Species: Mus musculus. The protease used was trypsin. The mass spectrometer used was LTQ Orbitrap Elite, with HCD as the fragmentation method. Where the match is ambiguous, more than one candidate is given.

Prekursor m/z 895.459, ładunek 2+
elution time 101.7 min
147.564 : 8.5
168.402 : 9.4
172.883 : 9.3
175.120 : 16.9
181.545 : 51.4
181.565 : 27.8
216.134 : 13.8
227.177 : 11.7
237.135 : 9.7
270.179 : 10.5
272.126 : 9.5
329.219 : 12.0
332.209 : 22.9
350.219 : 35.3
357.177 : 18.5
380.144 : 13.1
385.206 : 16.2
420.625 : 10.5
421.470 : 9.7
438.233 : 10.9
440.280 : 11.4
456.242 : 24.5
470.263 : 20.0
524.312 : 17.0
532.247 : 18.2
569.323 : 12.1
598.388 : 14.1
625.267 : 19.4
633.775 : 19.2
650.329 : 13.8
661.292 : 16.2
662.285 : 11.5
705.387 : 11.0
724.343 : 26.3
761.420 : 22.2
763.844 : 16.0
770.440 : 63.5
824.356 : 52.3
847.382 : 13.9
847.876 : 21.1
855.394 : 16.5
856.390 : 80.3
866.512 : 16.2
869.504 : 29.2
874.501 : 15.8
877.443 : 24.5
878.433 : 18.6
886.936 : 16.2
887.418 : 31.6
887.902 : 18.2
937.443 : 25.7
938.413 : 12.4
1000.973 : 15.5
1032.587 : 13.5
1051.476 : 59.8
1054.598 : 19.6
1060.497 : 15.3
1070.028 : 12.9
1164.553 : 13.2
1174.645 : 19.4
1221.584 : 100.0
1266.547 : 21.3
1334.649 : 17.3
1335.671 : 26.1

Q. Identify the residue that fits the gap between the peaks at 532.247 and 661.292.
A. The gap equals 129.045 and corresponds to glutamate (E), which has a residue mass of 129.043.

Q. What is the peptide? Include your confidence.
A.
  LGVDALGLNIYEQNDR: 99%

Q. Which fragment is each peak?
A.
mz,ion
175.120,y1
532.247,y4
661.292,y5
824.356,y6
937.443,y7
1051.476,y8
1164.553,y9
1221.584,y10
1334.649,y11
270.179,b3
385.206,b4
456.242,b5
569.323,b6
438.233,b5-H2O
886.936,precursor-NH3 2+
357.177,int DALG

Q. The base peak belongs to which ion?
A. m/z 1221.584 is assigned as y10, that is, the last 10 residues (GLNIYEQNDR), charge 1+.

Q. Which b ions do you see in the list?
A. b3, b4, b5 and b6.